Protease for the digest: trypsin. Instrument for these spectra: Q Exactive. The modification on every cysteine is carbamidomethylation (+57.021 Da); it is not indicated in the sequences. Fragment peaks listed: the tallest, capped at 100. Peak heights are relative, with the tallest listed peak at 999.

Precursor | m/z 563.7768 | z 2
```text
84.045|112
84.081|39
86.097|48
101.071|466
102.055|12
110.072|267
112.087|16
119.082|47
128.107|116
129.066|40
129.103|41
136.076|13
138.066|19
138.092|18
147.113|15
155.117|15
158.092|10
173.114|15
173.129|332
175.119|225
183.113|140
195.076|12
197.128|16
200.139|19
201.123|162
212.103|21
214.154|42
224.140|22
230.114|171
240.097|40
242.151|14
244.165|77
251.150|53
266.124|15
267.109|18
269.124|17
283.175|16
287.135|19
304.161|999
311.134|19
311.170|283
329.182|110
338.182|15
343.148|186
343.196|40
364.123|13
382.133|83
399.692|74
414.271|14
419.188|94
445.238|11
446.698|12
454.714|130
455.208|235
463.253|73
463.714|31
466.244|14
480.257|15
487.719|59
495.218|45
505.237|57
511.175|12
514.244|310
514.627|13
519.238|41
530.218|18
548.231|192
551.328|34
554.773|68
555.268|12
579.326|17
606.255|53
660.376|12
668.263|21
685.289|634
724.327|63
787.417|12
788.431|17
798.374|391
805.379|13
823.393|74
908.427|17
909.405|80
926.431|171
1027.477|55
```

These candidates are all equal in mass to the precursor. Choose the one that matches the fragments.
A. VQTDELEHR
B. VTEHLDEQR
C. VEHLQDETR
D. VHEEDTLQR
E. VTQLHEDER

VTQLHEDER, candidate E.

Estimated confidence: confident, 99%
Fragment assignments:
- 175.119: y1
- 304.161: y2
- 419.188: y3
- 548.231: y4
- 685.289: y5
- 343.148: y5^2+
- 798.374: y6
- 399.692: y6^2+
- 926.431: y7
- 1027.477: y8
- 514.244: y8^2+
- 201.123: b2
- 329.182: b3
- 579.326: b5
- 823.393: b7
- 158.092: y1-NH3
- 287.135: y2-NH3
- 530.218: y4-H2O
- 668.263: y5-NH3
- 908.427: y7-H2O
- 909.405: y7-NH3
- 454.714: y7-H2O^2+
- 455.208: y7-NH3^2+
- 505.237: y8-H2O^2+
- 183.113: b2-H2O
- 311.170: b3-H2O
- 805.379: b7-H2O
- 173.129: a2
- 551.328: a5
- 554.773: prec-H2O^2+
- 555.268: prec-NH3^2+
- 212.103: int(TQ-H2O)
- 214.154: int(QL-CO)
- 230.114: int(TQ)
- 242.151: int(QL)
- 251.150: int(LH)
- 267.109: int(HE)
- 343.196: int(TQL)
- 364.123: int(HED-H2O)
- 382.133: int(HED)
- 480.257: int(TQLH)
- 495.218: int(LHED)
- 511.175: int(HEDE)
- 84.045: immonium E-H2O
- 86.097: immonium L/I
- 101.071: immonium Q
- 102.055: immonium E
- 110.072: immonium H
- 112.087: immonium R-NH3